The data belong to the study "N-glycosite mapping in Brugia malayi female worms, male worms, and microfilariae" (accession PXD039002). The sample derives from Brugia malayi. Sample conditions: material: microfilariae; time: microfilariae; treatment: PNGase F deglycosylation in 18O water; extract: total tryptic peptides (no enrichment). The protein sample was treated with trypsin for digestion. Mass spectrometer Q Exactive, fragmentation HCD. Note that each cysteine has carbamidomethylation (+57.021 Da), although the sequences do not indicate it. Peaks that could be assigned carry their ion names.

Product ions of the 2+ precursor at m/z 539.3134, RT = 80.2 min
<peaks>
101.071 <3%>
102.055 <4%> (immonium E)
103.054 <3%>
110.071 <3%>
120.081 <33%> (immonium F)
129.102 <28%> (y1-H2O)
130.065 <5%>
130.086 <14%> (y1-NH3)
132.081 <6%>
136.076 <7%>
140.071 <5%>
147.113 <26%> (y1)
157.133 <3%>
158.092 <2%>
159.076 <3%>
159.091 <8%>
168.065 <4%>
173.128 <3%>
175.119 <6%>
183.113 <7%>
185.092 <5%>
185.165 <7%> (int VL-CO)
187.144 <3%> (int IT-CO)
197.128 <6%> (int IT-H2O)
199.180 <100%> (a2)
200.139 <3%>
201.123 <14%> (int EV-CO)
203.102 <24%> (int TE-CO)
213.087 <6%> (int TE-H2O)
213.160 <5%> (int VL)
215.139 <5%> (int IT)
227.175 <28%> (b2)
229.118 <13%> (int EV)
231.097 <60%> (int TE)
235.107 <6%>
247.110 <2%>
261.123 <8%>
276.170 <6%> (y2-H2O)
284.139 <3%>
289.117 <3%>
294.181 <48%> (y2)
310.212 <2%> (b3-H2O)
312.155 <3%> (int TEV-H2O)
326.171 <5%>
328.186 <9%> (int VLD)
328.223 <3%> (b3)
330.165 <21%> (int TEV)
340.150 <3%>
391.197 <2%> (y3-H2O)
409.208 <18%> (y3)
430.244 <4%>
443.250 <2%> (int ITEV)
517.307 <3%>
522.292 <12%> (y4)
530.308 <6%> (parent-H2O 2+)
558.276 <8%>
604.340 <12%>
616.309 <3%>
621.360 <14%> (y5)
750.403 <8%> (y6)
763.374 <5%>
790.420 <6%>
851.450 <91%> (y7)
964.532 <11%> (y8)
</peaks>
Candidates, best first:
1. IITEVLDFK: 99%
Calculated mass: 1076.6118 Da | Precursor mass error: +0.4 ppm | Cleavages seen: 8 of 8 | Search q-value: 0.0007 | From protein: Arp2/3 complex 34 kDa subunit (bma-arx-4, A0A0J9XR71) | Position in protein: 10-18 | Measured neutral mass: 1076.612 Da | Stretches of unproven order: none